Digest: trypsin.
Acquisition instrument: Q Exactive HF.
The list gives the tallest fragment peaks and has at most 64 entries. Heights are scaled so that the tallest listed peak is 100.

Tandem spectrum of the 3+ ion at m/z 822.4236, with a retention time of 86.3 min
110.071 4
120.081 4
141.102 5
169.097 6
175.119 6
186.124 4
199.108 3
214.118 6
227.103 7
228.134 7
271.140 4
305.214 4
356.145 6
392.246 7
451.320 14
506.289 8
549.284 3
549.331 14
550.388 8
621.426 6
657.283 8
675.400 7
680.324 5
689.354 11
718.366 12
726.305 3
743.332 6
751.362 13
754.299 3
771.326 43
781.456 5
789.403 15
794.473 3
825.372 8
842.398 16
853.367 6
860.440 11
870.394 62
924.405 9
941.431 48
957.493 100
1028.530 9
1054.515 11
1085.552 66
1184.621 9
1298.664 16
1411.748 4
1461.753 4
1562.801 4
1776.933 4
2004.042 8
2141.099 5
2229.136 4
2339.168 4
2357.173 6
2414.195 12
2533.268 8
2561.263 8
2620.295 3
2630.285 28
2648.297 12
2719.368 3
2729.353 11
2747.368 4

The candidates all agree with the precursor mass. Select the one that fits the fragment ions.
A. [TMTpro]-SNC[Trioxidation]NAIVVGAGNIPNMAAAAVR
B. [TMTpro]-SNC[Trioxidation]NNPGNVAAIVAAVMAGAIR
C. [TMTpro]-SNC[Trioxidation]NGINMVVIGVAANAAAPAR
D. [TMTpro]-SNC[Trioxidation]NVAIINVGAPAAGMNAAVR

Answer: D
Number of matched b and y ions: 8 for A, 5 for B, 6 for C and 17 for D.

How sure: probable
Assigned peaks: int. AP-CO at 141.102, int. AP at 169.097, y1 at 175.119, int. NV-CO at 186.124, int. NV at 214.118, int. IN at 228.134, int. NVG at 271.140, cleaved tag at 305.214, b1 at 392.246, b2 at 506.289, b3 at 657.283, y7 at 718.366, a4 at 743.332, b4-NH3 at 754.299, b4 at 771.326, y8 at 789.403, a5 at 842.398, b5-NH3 at 853.367, y9 at 860.440, b5 at 870.394, b6-NH3 at 924.405, b6 at 941.431, y10 at 957.493, y11 at 1028.530, b7 at 1054.515, y12 at 1085.552, y13 at 1184.621, y14 at 1298.664, y15 at 1411.748